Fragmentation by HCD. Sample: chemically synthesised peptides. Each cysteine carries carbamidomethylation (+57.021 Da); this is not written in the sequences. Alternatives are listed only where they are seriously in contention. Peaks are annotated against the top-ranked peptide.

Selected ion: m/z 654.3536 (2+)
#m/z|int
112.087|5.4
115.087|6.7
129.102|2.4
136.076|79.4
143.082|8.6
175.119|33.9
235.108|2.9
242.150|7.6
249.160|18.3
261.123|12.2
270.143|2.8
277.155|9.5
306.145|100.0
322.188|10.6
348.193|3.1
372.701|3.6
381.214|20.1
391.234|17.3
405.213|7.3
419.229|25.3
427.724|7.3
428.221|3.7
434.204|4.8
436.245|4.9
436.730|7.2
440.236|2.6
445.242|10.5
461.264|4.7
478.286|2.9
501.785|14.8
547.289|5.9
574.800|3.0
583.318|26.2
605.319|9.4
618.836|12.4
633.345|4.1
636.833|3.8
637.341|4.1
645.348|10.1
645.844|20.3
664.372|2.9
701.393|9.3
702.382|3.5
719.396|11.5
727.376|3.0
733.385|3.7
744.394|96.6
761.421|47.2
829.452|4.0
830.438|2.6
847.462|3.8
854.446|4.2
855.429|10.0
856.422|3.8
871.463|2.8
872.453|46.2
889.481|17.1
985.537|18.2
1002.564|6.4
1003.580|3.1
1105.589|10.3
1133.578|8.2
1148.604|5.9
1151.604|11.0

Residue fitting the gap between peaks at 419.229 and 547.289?
Gap: 128.060 | Match: glutamine (Q) | Residue mass: 128.059

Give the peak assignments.
175.119 y1+, 322.188 y2+, 478.286 y3+, 664.372 y4+, 761.421 y5+, 381.214 y5++, 889.481 y6+, 445.242 y6++, 1002.564 y7+, 501.785 y7++, 583.318 y8++, 618.836 y9++, 143.082 b2+, 306.145 b3+, 419.229 b4+, 547.289 b5+, 461.264 y3-NH3+, 744.394 y5-NH3+, 372.701 y5-NH3++, 872.453 y6-NH3+, 436.730 y6-NH3++, 985.537 y7-NH3+, 1148.604 y8-NH3+, 574.800 y8-NH3++, 115.087 a2+, 391.234 a4+, 645.348 precursor-H2O++, 645.844 precursor-NH3++, 235.108 AY internal, 242.150 IQ internal, 249.160 YI-CO internal, 277.155 YI internal, 348.193 AYI internal, 405.213 YIQ internal, 112.087 immonium R-NH3, 136.076 immonium Y

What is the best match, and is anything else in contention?
AAYIQPWRFR
Probability: 99%